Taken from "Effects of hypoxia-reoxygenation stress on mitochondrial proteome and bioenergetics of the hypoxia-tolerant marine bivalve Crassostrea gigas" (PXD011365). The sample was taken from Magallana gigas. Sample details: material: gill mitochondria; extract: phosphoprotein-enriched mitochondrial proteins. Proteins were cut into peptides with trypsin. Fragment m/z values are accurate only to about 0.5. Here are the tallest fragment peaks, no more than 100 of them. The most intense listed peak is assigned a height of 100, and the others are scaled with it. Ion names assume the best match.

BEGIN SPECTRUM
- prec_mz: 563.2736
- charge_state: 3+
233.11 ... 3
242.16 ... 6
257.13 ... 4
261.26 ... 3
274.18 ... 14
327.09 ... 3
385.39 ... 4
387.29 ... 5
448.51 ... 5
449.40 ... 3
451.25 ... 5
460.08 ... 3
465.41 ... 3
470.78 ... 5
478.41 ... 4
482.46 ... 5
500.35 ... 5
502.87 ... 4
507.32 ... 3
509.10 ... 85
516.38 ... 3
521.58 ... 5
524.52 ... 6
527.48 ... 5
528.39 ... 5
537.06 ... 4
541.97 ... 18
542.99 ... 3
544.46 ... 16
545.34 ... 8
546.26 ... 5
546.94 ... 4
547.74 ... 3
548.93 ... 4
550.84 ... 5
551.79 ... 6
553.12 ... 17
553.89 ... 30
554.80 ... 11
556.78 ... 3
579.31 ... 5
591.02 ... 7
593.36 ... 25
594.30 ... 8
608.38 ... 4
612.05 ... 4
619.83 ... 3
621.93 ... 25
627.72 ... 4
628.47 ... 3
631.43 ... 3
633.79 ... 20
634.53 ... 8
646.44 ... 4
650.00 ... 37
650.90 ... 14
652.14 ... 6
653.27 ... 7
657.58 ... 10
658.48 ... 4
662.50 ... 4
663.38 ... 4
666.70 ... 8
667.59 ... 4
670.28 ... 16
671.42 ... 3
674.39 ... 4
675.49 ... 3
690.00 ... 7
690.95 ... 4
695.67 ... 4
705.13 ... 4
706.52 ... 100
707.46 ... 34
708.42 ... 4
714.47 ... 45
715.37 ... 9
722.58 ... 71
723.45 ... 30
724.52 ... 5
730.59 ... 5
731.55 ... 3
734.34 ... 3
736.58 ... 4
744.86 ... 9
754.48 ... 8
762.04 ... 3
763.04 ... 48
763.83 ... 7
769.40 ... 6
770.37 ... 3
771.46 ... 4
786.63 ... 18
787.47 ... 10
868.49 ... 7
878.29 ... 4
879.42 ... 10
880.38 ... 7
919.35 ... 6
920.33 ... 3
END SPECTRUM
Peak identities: 670.28 = y5 | 769.40 = y6 +V | 621.93 = y10(2+) | 657.58 = y11(2+) +A | 714.47 = y12(2+) +N | 763.04 = y13(2+) +P | 509.10 = y13(3+) | 261.26 = b2 +YP | 646.44 = b6 | 919.35 = b8 +SW | 671.42 = y5 isotope | 770.37 = y6 isotope | 920.33 = b8 isotope
Ranked matches: {"YPNASISWVQEEHK": "99%"}
Monoisotopic mass: 1686.8002 Da
Intensity explained: 24%
Cleavages seen: 7 of 13
Observed mass: 1686.799 Da
Residues the ladder does not order: S5-I6, S7-W8, Q10-K14